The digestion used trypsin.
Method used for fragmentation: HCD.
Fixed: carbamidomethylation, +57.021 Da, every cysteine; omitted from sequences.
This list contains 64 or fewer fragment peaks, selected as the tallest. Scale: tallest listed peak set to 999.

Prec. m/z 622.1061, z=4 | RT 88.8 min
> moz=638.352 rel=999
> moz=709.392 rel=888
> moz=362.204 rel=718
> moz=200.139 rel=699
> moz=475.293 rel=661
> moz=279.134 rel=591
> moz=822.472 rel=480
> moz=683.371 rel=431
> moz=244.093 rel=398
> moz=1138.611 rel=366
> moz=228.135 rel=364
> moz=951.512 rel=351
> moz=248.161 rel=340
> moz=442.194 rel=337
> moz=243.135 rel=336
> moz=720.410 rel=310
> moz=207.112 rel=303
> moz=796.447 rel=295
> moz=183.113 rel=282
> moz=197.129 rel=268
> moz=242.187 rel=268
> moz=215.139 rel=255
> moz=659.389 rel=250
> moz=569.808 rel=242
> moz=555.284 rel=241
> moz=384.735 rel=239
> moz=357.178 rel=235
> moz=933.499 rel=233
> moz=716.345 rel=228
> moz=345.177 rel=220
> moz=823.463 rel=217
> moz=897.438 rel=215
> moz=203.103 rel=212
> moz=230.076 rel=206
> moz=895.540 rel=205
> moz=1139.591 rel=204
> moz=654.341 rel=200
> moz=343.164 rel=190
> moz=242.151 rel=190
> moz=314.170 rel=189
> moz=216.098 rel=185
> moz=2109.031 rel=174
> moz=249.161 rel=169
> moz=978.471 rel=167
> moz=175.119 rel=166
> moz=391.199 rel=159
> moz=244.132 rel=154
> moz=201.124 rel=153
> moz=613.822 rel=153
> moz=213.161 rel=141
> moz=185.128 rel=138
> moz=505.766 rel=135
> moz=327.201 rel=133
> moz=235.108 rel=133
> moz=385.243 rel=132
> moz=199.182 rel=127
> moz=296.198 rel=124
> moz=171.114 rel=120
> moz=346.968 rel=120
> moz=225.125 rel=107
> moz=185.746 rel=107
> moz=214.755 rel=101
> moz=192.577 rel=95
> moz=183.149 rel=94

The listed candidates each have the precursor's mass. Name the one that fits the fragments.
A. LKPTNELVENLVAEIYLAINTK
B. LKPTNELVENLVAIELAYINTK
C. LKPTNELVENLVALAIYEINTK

Candidate B. Number of matched b and y ions: 10 for A, 13 for B and 10 for C.

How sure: 0.99
Ion assignments: 171.114: VA internal; 185.128: AI internal; 200.139: NL-CO internal; 207.112: AY-CO internal; 213.161: LV internal; 215.139: EL-CO internal; 216.098: TN internal; 225.125: EL-H2O internal; 228.135: NL internal; 235.108: AY internal; 242.187: b2; 243.135: EL internal; 244.093: NE internal; 248.161: y2; 314.170: AIE internal; 327.201: KPT internal; 343.164: VEN internal; 345.177: y3-NH3; 357.178: NEL internal; 362.204: y3; 391.199: YIN internal; 442.194: PTNE internal; 475.293: y4; 569.808: b10²⁺; 638.352: y5; 683.371: b6; 709.392: y6; 796.447: b7; 822.472: y7; 823.463: b15-H2O²⁺; 895.540: b8; 933.499: y8-H2O; 951.512: y8; 1138.611: b10